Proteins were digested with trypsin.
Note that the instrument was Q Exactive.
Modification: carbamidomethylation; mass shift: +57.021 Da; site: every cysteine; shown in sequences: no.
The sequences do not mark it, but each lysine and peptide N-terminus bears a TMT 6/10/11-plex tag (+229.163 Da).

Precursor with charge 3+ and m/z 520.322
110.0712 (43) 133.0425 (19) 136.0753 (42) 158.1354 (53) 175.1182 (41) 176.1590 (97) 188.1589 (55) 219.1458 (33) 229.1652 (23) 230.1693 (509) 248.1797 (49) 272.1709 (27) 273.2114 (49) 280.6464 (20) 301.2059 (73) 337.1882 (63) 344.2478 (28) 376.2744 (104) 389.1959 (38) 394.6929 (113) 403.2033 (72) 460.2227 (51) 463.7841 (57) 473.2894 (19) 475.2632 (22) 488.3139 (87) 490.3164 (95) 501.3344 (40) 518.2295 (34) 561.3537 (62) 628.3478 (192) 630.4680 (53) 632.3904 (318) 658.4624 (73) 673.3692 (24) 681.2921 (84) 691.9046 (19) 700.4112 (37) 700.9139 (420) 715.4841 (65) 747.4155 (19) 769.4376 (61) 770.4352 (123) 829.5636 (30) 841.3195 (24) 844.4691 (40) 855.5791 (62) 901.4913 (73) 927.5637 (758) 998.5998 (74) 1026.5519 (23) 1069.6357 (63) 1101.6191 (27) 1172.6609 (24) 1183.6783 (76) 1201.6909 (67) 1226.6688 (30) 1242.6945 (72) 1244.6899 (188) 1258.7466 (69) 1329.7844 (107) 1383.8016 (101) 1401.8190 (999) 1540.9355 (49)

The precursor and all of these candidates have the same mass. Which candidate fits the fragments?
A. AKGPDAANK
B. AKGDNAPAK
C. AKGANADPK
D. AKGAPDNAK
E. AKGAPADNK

It's A: AKGPDAANK.

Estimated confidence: near certain
Peaks accounted for:
y1: 376.2744
y2: 490.3164
y3: 561.3537
y4: 632.3904
y5: 747.4155
y6: 844.4691
y7: 901.4913
y8: 1258.7466
b1: 301.2059
b2: 658.4624
b3: 715.4841
b5: 927.5637
b6: 998.5998
b7: 1069.6357
b8: 1183.6783
y2-NH3: 473.2894
a1: 273.2114
a2: 630.4680
intact tag: 230.1693